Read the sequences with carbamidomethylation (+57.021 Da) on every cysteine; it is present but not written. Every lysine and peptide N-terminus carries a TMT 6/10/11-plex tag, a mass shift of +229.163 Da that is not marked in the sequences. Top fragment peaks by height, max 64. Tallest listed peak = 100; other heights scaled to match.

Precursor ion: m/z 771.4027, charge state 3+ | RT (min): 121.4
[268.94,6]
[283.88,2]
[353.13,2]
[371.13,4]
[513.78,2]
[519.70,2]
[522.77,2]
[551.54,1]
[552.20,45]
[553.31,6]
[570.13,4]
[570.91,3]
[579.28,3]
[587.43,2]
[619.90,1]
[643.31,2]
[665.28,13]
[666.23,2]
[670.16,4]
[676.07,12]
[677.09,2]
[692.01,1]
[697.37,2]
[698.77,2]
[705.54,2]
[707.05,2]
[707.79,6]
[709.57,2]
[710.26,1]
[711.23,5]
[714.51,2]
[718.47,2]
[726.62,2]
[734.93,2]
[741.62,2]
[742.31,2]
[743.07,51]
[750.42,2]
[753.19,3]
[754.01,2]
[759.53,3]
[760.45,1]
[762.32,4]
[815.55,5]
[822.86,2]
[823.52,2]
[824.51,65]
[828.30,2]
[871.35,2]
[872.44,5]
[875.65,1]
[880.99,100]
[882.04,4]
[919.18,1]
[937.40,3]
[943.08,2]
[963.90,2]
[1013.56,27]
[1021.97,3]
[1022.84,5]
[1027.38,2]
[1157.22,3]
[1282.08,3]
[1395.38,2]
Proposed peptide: TNGELAQTLQQAYLPSVSY
Confidence: highly likely
Other contenders: none in contention
PTMs: only the fixed ones
Monoisotopic mass: 2311.1899 Da
Matched intensity: 71%
Taxon: Mus musculus
Peptide ends: one end was not made by the enzyme
Residues whose order the peaks leave open: T1-L9, Q10-A12, P15-V17, S18-Y19
Peaks accounted for: 268.94 [y2], 552.20 [y5], 553.31 [y5+i], 579.28 [b9^2], 665.28 [y6], 666.23 [y6+i], 743.07 [b12^2], 824.51 [b13^2], 828.30 [y7], 880.99 [b14^2], 1013.56 [b17-18^2], 1022.84 [b17^2]

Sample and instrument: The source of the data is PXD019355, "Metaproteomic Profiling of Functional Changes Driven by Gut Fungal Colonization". This one is from Mus musculus. Experimental condition: material: jejunal tissue. Proteolytic enzyme: trypsin. The measurements used Orbitrap Fusion Lumos as the mass spectrometer and CID for fragmentation. Fragment tolerance: 0.5 m/z.